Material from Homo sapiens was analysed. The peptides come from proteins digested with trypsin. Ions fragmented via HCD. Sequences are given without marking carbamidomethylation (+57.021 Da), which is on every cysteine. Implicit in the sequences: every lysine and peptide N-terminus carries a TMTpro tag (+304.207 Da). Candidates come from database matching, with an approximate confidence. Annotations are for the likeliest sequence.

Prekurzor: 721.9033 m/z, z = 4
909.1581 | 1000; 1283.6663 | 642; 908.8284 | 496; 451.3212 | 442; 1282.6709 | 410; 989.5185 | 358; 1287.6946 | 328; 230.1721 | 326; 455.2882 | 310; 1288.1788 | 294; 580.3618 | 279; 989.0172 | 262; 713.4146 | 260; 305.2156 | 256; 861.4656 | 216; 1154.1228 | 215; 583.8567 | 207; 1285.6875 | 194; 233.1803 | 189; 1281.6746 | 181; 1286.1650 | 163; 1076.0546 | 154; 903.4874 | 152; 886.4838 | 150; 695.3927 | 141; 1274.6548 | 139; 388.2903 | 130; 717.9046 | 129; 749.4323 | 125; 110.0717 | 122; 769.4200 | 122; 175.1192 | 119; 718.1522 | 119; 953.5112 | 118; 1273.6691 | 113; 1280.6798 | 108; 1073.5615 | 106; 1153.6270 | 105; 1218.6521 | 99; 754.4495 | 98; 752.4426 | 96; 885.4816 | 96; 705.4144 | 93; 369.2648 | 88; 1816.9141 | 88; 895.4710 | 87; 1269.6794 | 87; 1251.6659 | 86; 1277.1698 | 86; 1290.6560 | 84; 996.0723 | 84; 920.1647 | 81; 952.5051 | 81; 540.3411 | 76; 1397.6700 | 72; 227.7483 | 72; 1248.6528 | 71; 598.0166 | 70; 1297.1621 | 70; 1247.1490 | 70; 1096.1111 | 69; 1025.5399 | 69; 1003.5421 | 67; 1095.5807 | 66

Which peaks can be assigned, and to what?
y1 +K (451.3212), y2 +E (580.3618), y3 +D (695.3927), y5 +AE (895.4710), b1^2+ +K (369.2648), b3^2+ +GD (455.2882), b5^2+ +GI (540.3411), b6^2+ +S (583.8567), tag ion (305.2156)

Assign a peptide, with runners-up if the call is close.
  KGDGISPLREEAAGAEDEK, probability 0.99

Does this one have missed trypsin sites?
2 missed: after K1 and R9.